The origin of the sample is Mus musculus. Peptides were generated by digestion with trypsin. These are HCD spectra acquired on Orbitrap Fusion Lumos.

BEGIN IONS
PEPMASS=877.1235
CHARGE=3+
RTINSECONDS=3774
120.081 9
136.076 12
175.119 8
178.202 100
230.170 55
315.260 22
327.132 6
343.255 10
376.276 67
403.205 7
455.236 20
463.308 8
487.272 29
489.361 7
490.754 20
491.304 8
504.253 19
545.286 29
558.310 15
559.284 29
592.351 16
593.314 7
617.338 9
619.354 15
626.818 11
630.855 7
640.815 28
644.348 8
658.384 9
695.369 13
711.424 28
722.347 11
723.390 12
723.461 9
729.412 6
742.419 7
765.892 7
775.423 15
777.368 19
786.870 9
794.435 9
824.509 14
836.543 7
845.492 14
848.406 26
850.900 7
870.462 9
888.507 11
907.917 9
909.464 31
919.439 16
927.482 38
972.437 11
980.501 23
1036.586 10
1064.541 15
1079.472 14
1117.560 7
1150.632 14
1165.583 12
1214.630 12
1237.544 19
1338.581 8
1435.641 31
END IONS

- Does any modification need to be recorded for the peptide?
  Yes, this peptide carries a TMT 6/10/11-plex tag on the N-terminus, oxidation on M2 and a TMT 6/10/11-plex tag on K20.

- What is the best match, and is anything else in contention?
  [TMT6plex]-IM[Oxidation]GLDLPDGGHLTHGFMTDK[TMT6plex], probability 99%

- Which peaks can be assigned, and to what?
  376.28: y1, 491.30: y2, 592.35: y3, 723.39: y4, 870.46: y5, 927.48: y6, 1064.54: y7, 1165.58: y8, 343.26: b1, 775.42: b5, 888.51: b6, 1214.63: b10, 909.46: y6-H2O, 455.24: y6-H2O^2, 711.42: b5-CH4SO, 824.51: b6-CH4SO, 1036.59: b8-CH4SO, 1150.63: b10-CH4SO, 315.26: a1, 327.13: int PDGG, 120.08: immonium F, 230.17: cleaved tag

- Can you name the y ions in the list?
  y1, y2, y3, y4, y5, y6, y7 and y8.

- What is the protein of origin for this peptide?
  Serine hydroxymethyltransferase, cytosolic (Shmt1, P50431), residues 132 to 151.